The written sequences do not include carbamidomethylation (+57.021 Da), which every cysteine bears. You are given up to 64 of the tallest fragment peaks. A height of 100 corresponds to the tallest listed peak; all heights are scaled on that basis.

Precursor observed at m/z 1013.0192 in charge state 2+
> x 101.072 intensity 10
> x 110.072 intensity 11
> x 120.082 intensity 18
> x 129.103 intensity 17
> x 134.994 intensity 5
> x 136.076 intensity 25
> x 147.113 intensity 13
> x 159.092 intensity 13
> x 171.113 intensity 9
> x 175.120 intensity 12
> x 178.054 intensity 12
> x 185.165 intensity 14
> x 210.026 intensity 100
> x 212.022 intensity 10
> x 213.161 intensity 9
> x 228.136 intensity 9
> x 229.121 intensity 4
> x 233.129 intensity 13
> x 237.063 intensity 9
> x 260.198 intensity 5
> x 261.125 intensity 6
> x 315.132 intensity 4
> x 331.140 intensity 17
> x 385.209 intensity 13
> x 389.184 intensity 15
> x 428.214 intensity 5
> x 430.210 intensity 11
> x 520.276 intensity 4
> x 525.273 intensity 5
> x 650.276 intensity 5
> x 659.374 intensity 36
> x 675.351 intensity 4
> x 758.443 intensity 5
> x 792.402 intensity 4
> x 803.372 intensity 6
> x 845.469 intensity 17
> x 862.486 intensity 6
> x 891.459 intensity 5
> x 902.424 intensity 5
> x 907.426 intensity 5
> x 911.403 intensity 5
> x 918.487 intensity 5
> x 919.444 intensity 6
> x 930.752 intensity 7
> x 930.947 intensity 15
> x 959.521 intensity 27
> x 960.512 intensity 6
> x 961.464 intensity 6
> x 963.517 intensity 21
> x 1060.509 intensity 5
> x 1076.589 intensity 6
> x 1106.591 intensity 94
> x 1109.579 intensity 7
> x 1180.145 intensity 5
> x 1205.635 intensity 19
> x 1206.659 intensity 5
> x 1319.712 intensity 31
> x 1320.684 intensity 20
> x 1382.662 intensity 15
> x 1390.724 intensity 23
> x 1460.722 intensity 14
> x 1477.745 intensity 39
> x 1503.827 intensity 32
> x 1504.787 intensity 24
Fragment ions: y1 +K at 147.113, y2 +L at 260.198, y6 at 659.374, y7 +V at 758.443, y8 +S at 845.469, y9 +N at 959.521, y10 +F at 1106.591, y11 +V at 1205.635, y12 +N at 1319.712, y13 +A at 1390.724, y14 +S at 1477.745, b2 +LG at 171.113, b4 +VD at 385.209, b9 at 919.444, y1-H2O at 129.103, y14-NH3 at 1460.722, b8-NH3 at 803.372, b9-NH3 at 902.424, a9 at 891.459, int VL-CO at 185.165, int VL at 213.161, int EV at 229.121, immonium F at 120.082, immonium Y at 136.076
Candidate: LGVDYSANVFNSVGNEVLK (confident)
PTMs: none
Molecular formula: C90H141N23O30
Bond coverage: 13 of 18
From protein: Prohibitin (ACA1_291550, L8HJF7)
Observed mass: 2024.024 Da

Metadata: organism=Acanthamoeba castellanii str. Neff. Sample details: strain: Neff; material: purified mature cyst walls. Cleaved with trypsin.